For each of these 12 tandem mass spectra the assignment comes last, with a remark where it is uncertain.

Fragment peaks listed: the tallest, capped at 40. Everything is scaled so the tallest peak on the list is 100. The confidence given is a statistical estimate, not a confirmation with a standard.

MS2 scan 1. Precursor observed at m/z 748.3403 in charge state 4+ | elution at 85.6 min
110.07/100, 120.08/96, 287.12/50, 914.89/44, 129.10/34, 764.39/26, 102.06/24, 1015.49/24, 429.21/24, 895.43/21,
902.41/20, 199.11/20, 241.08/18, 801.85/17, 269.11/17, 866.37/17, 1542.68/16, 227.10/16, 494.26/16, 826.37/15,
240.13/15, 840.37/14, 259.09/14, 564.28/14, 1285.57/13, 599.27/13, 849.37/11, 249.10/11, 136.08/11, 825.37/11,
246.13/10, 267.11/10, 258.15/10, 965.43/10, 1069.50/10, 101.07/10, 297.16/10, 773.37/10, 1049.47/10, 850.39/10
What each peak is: Imm-Q = 101.07, Imm-E = 102.06, Imm-H = 110.07, Imm-F = 120.08, internal-PE-28 = 199.11, internal-PE = 227.10, b2-18 = 240.13, internal-EE-18 = 241.08, internal-EH-18 = 249.10, b2 = 258.15, internal-EE = 259.09, internal-EH = 267.11, y2-18 = 269.11, y2 = 287.12, internal-PESER = 599.27, b6 = 773.37, y13^2 = 801.85, y14^2 = 866.37, b7 = 902.41, y15^2 = 914.89, b8 = 1015.49
What it could be:
1) KEKEEEELFPESERPEMLSEQEHM	0.90
Monoisotopic mass: 2989.3321 Da

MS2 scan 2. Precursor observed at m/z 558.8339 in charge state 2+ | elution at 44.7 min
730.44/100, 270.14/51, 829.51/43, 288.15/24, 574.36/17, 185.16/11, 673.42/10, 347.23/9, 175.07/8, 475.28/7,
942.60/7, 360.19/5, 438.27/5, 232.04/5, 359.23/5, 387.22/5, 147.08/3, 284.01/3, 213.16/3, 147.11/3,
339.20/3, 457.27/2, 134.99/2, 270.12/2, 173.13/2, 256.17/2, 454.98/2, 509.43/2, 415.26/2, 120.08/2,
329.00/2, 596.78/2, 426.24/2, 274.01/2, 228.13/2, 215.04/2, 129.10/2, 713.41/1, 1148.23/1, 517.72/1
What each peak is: y1-18 = 129.10, a2 = 147.08, y1 = 147.11, b2 = 175.07, internal-LV-28 = 185.16, internal-LV = 213.16, internal-VQ = 228.13, internal-VGV = 256.17, b3-18 = 270.14, b3 = 288.15, y3 = 347.23, a4 = 359.23, b4 = 387.22, y8^2 = 415.26, b5-18 = 426.24, y4-18 = 457.27, y4 = 475.28, y5 = 574.36, y6 = 673.42, y7-17 = 713.41, y7 = 730.44, y8 = 829.51, y9 = 942.60
What it could be:
1) SSLVGVVQSIK	0.99
Monoisotopic mass: 1115.6550 Da

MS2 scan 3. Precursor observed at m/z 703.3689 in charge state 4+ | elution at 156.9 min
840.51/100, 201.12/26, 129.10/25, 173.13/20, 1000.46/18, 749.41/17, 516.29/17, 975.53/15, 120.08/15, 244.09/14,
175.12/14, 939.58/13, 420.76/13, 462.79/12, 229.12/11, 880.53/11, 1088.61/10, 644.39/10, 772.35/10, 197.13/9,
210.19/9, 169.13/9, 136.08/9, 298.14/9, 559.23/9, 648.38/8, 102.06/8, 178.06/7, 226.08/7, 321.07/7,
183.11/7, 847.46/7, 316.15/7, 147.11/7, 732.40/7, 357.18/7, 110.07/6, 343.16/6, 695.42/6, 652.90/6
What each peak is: internal-DLN = 343.16, y8^2 = 420.76, y5 = 516.29, y6 = 644.39, y12^2 = 648.38, y14^2 = 749.41, b7 = 772.35, y8 = 840.51, y9 = 939.58, b9 = 1000.46
What it could be:
1) DKLDGNELDLSLSDLNEVPVKELAAL	0.90
Monoisotopic mass: 2809.4597 Da

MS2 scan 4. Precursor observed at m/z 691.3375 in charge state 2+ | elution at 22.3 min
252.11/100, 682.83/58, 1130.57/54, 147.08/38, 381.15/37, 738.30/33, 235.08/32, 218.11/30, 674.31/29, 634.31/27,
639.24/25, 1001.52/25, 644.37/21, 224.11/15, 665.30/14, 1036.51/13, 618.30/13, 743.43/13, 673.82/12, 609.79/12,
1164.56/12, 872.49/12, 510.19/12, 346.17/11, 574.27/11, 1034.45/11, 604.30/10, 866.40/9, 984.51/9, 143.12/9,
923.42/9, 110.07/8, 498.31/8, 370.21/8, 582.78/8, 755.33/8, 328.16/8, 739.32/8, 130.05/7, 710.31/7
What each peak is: Imm-H = 110.07, y1-17 = 130.05, y1 = 147.08, y2 = 218.11, a2 = 224.11, b2-17 = 235.08, b2 = 252.11, y3-18 = 328.16, y3 = 346.17, internal-GLQA = 370.21, b3 = 381.15, b4 = 510.19, b10-17^2 = 574.27, b10^2 = 582.78, b11-17^2 = 609.79, b11^2 = 618.30, y11^2 = 634.31, b5 = 639.24, y6 = 644.37, precursor-17^2 = 682.83, b6 = 738.30, y7 = 743.43, b7 = 866.40, y8 = 872.49, b8 = 923.42, y9-17 = 984.51, y9 = 1001.52, b9 = 1036.51, y10 = 1130.57, b10 = 1164.56
What it could be:
1) NHEEEVKGLQAQ	0.99
Monoisotopic mass: 1380.6634 Da

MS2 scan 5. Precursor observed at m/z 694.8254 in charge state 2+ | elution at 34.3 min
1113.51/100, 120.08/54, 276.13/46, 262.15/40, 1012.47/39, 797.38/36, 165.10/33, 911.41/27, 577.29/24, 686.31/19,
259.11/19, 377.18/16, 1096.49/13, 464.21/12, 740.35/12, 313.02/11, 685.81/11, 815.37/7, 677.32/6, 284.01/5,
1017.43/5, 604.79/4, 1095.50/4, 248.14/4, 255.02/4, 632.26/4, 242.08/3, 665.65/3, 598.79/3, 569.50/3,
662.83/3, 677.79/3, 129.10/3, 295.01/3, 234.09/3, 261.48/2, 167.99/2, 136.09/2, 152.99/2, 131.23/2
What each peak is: Imm-F = 120.08, a2 = 248.14, b2-17 = 259.11, y2 = 262.15, b2 = 276.13, b3 = 377.18, y4 = 464.21, y5 = 577.29, b6-17 = 632.26, precursor-18^2 = 685.81, precursor-17^2 = 686.31, y6 = 740.35, y7 = 797.38, y8 = 911.41, b9 = 1012.47, y10-18 = 1095.50, y10-17 = 1096.49, y10 = 1113.51
What it could be:
1) FQTTNGYLSDSR	0.99
Monoisotopic mass: 1387.6368 Da

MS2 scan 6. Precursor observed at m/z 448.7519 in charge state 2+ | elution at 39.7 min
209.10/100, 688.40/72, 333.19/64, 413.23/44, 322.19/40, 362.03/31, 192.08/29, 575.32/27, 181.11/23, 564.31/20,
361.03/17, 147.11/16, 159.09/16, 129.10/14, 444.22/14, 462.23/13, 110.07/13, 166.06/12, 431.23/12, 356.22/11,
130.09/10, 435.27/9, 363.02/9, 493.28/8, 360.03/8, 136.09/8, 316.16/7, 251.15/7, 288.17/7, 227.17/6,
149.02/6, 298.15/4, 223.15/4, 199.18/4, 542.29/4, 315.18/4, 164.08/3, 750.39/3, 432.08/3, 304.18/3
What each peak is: Imm-H = 110.07, y1-18 = 129.10, y1-17 = 130.09, y1 = 147.11, Imm-W = 159.09, a2 = 181.11, internal-LI-28 = 199.18, b2 = 209.10, internal-HL-28 = 223.15, internal-LI = 227.17, internal-HL = 251.15, b3-18 = 304.18, y2-18 = 315.18, y2-17 = 316.16, b3 = 322.19, y2 = 333.19, internal-LIE = 356.22, y6^2 = 413.23, b4 = 435.27, y3-18 = 444.22, y3 = 462.23, internal-HLIE = 493.28, internal-LIEW = 542.29, b5 = 564.31, y4 = 575.32, y5 = 688.40, b6 = 750.39
What it could be:
1) AHLIEWK	0.99
Monoisotopic mass: 895.4916 Da

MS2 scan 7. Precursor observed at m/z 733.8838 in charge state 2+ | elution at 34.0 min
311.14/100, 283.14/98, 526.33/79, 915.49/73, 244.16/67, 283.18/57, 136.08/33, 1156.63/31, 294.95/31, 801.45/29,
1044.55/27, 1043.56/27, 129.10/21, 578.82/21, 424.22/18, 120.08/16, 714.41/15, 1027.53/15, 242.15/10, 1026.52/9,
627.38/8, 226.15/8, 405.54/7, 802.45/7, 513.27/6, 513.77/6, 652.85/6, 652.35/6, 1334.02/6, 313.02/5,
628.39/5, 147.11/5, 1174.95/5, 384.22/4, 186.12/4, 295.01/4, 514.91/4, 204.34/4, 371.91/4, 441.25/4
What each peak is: Imm-F = 120.08, y1-18 = 129.10, Imm-Y = 136.08, y1 = 147.11, internal-GK = 186.12, y2-18 = 226.15, internal-LQ = 242.15, y2 = 244.16, a2 = 283.14, internal-PGK = 283.18, b2 = 311.14, internal-TPGK = 384.22, b3 = 424.22, y10-18^2 = 513.27, y10-17^2 = 513.77, y5 = 526.33, y11^2 = 578.82, y6 = 627.38, y12^2 = 652.35, y12^2 isotope = 652.85, y7 = 714.41, y9 = 915.49, y10-17 = 1026.52, y11 = 1156.63
What it could be:
1) YFLQNSSTPGKPK	0.99
Monoisotopic mass: 1465.7565 Da

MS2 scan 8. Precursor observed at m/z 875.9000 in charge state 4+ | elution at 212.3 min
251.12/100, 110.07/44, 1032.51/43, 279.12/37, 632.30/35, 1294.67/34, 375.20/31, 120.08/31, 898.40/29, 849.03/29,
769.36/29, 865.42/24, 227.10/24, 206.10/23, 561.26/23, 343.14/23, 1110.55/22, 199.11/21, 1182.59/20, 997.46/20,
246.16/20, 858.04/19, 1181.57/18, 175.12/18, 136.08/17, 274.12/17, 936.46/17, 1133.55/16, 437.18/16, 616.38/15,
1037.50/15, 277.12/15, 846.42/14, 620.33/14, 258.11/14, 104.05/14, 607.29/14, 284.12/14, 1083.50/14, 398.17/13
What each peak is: Imm-M = 104.05, Imm-H = 110.07, Imm-F = 120.08, y1 = 175.12, internal-EP-28 = 199.11, internal-EP = 227.10, y2 = 246.16, a2 = 251.12, internal-AAD = 258.11, internal-FE = 277.12, b2 = 279.12, internal-PEG = 284.12, y3 = 375.20, internal-PEGN = 398.17, y5 = 561.26, y6 = 632.30, y7 = 769.36, y8 = 898.40, y9 = 997.46, y10 = 1110.55, y11 = 1181.57, y11 isotope = 1182.59, y12 = 1294.67
What it could be:
1) MFEPEGNAC(cam)SLTDSTAEEHVLALVEHAADEAR isolated at M+1	0.90
Monoisotopic mass: 3498.5668 Da

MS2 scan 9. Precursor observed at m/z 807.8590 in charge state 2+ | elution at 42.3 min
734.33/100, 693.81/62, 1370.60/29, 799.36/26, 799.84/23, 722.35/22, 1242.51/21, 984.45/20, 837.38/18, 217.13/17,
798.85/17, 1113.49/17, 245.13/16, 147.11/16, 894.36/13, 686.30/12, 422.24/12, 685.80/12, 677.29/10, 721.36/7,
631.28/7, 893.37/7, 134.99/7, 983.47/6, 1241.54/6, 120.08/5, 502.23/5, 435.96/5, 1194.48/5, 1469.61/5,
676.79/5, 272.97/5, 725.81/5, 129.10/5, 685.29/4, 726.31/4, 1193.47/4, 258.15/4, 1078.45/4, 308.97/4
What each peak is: Imm-F = 120.08, y1-18 = 129.10, y1 = 147.11, a2 = 217.13, b2 = 245.13, y2-17 = 258.15, y3 = 422.24, b4 = 502.23, b5 = 631.28, y11-18^2 = 676.79, y11-17^2 = 677.29, y11^2 = 685.80, y11^2 isotope = 686.30, y6 = 722.35, y12-17^2 = 725.81, y12^2 = 734.33, precursor-18^2 = 798.85, precursor-17^2 = 799.36, y7 = 837.38, b7 = 893.37, y8 = 984.45, y9 = 1113.49, b10 = 1193.47, b10 isotope = 1194.48, y10 = 1242.51, y11 = 1370.60
What it could be:
1) FPQEEFDGNQ(deam)FQK	0.55
2) FPQEEFDGN(deam)QFQK	0.40
The site of the modification is ambiguous.

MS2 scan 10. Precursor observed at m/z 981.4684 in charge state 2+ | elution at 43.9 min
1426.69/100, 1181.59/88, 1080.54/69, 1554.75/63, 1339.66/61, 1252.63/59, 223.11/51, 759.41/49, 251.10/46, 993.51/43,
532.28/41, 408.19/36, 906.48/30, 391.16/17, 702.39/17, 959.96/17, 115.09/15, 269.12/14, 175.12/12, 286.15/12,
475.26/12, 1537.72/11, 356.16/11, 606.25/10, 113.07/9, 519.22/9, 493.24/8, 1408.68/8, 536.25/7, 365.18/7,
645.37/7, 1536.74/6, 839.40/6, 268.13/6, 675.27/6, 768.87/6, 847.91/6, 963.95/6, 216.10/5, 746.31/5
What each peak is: y1 = 175.12, internal-QS = 216.10, a2 = 223.11, b2 = 251.10, internal-R(cit)Q = 286.15, b3-17 = 391.16, b3 = 408.19, y5 = 475.26, b4-17 = 519.22, y6 = 532.28, b4 = 536.25, b5-17 = 606.25, y7 = 645.37, y8 = 702.39, y9 = 759.41, y17-18^2 = 768.87, y18-17^2 = 847.91, y10 = 906.48, y11 = 993.51, y12 = 1080.54, y13 = 1181.59, y14 = 1252.63, y15 = 1339.66, y16-18 = 1408.68, y16 = 1426.69, y17-18 = 1536.74, y17-17 = 1537.72, y17 = 1554.75
What it could be:
1) SYR(cit)QSSATSSFGGLGGGSVR	0.99
Monoisotopic mass: 1960.9239 Da

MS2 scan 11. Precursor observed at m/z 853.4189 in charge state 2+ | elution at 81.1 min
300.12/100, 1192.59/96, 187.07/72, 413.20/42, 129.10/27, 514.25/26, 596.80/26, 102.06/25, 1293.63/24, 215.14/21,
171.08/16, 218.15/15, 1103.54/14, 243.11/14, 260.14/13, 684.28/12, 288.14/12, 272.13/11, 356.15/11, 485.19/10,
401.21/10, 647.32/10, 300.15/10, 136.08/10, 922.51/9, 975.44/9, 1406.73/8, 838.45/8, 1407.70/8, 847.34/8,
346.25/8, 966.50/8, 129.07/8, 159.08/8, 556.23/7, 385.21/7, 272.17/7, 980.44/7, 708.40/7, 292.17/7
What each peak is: Imm-E = 102.06, Imm-Y = 136.08, internal-GE-28 = 159.08, b2 = 171.08, internal-GE = 187.07, internal-LT = 215.14, y2 = 218.15, a3 = 272.13, internal-YK = 292.17, b3 = 300.12, internal-GEL = 300.15, y3 = 346.25, internal-PEE = 356.15, a4 = 385.21, internal-GELT = 401.21, b4 = 413.20, internal-PEEE = 485.19, b5 = 514.25, internal-PEEEA = 556.23, y10^2 = 596.80, y11^2 = 647.32, internal-PEEEAQ = 684.28, y6 = 708.40, y8 = 966.50, y10 = 1192.59, y11 = 1293.63, y12 = 1406.73
What it could be:
1) (ac)-AGELTPEEEAQYKKA	0.99
Monoisotopic mass: 1704.8206 Da

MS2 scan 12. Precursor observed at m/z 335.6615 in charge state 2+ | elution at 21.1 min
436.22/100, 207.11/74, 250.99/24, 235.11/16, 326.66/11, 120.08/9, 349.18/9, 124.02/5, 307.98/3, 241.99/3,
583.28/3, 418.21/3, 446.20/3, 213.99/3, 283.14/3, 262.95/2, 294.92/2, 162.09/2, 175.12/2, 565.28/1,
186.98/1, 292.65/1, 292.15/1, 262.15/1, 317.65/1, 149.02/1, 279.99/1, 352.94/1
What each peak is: Imm-F = 120.08, y1 = 175.12, a2 = 207.11, b2 = 235.11, y2 = 262.15, y5-18^2 = 283.14, y5^2 = 292.15, precursor-18^2 = 326.66, y3 = 349.18, y4-18 = 418.21, y4 = 436.22, y5-18 = 565.28, y5 = 583.28
What it could be:
1) SFSSSR	0.99
Monoisotopic mass: 669.3082 Da

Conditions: Taxonomy: Homo sapiens. The experiment used HCD for fragmentation.